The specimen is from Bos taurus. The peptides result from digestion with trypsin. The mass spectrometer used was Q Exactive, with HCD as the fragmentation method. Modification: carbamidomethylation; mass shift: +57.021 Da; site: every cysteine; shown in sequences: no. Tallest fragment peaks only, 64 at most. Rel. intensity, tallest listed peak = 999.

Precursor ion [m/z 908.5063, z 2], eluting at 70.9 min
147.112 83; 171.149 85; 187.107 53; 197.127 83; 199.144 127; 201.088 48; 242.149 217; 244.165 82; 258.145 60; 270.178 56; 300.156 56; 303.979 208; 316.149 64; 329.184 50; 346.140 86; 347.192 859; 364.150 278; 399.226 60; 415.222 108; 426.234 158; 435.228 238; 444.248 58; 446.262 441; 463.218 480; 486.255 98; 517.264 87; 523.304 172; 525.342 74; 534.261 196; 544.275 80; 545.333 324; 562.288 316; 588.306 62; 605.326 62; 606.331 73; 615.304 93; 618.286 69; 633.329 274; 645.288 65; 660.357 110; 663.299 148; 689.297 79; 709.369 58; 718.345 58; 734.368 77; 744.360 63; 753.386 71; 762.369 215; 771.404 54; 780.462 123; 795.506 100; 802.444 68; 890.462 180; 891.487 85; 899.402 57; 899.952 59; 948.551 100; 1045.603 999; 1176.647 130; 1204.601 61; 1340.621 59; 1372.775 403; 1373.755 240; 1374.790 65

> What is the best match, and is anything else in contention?
LQTTPVMPPAPSAPLAPK [very high, 99%]

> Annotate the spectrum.
  147.11 y1
  242.15 b2
  244.17 y2
  300.16 int(TTP)
  399.23 int(TTPV)
  426.23 b4-H2O
  444.25 b4
  523.30 y11++
  525.34 y5
  753.39 b7-H2O
  771.40 b7
  780.46 y8
  948.55 y10
  1045.60 y11
  1176.65 y12
  1372.78 y14

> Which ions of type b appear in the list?
b2, b4 and b7.

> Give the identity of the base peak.
The identity of the m/z 1045.603 peak is y11: the last 11 residues (PPAPSAPLAPK), charge 1+.